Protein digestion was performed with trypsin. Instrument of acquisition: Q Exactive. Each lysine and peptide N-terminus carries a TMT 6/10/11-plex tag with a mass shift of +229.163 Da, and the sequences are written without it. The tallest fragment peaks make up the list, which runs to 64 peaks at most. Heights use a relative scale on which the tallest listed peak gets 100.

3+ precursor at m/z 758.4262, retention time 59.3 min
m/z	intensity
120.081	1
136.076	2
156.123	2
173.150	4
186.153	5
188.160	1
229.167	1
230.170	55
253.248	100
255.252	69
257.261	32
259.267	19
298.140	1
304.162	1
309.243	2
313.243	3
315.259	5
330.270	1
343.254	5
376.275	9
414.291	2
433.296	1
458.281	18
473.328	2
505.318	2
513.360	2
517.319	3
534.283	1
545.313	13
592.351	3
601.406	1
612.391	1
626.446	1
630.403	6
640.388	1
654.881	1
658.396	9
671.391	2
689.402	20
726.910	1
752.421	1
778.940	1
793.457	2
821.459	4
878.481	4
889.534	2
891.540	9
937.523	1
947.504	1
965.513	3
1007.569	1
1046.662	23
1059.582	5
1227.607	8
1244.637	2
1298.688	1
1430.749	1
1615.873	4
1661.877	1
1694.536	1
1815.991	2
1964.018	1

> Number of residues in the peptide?
Peptide length = 14 residues.

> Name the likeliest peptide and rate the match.
LDSIYGSFDKPSEK (99%)

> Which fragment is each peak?
cleaved tag = 230.170 | y5 = 1046.662 | y4 = 689.402 | b2 = 458.281 | b3 = 545.313 | y1 = 376.275 | b4 = 658.396 | b9 = 1227.607 | a4 = 630.403 | b1 = 343.254 | a1 = 315.259 | b5 = 821.459 | b6 = 878.481 | y10 = 1615.873 | y3 = 592.351 | a3 = 517.319 | b7 = 965.513 | imm(Y) = 136.076 | y12 = 1815.991 | y4-H2O = 671.391 | y2 = 505.318 | y9++ = 726.910 | a7 = 937.523 | b7-H2O = 947.504 | y7++ = 654.881 | precursor-H2O+++ = 752.421 | imm(F) = 120.081 | b4-H2O = 640.388

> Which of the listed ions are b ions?
b1, b2, b3, b4, b5, b6, b7 and b9.

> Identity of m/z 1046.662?
The m/z 1046.662 peak is y5, meaning the last 5 residues (KPSEK), charge 1+.